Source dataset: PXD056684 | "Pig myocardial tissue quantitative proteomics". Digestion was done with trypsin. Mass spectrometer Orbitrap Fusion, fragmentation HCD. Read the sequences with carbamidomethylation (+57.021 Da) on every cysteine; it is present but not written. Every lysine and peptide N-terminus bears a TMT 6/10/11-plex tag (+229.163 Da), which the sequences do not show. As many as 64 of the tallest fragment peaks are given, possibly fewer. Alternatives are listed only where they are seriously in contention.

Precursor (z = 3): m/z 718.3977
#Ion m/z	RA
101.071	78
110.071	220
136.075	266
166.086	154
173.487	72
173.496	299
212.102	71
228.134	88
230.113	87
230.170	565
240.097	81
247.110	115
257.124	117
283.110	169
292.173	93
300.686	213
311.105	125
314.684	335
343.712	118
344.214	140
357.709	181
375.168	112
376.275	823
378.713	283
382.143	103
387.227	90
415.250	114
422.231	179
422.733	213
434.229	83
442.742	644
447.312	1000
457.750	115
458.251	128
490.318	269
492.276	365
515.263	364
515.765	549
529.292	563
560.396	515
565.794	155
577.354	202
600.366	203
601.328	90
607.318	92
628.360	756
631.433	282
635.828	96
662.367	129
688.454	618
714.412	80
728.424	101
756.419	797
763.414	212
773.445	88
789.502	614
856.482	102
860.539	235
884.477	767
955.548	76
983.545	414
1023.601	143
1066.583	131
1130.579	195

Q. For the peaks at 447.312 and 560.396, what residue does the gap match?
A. Delta = 113.084; match: leucine or isoleucine (L/I) (residue mass 113.084).

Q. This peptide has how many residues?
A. Residue count: 16.

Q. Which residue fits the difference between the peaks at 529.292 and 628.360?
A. Gap of 99.068 observed, consistent with residue mass 99.068 for valine (V).

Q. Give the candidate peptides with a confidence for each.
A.
1) GQNVQQVM[+15.9949]YATGALAK [0.99]

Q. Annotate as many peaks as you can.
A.
m/z 376.28: y1
m/z 447.31: y2
m/z 560.40: y3
m/z 631.43: y4
m/z 688.45: y5
m/z 789.50: y6
m/z 860.54: y7
m/z 1023.60: y8
m/z 763.41: y12(2+)
m/z 415.25: b2
m/z 529.29: b3
m/z 628.36: b4
m/z 756.42: b5
m/z 884.48: b6
m/z 983.55: b7
m/z 1130.58: b8
m/z 1066.58: b8-64
m/z 600.37: a4
m/z 728.42: a5
m/z 856.48: a6
m/z 955.55: a7
m/z 212.10: internal ATG-18
m/z 228.13: internal VQ
m/z 230.11: internal ATG
m/z 247.11: internal VM[+15.9949]
m/z 257.12: internal QQ
m/z 283.11: internal M[+15.9949]Y-28
m/z 311.11: internal M[+15.9949]Y
m/z 375.17: internal QVM[+15.9949]
m/z 382.14: internal M[+15.9949]YA
m/z 101.07: immonium Q
m/z 136.08: immonium Y
m/z 230.17: intact tag

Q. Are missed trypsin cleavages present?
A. Zero missed sites.

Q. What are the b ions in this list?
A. b2, b3, b4, b5, b6, b7 and b8.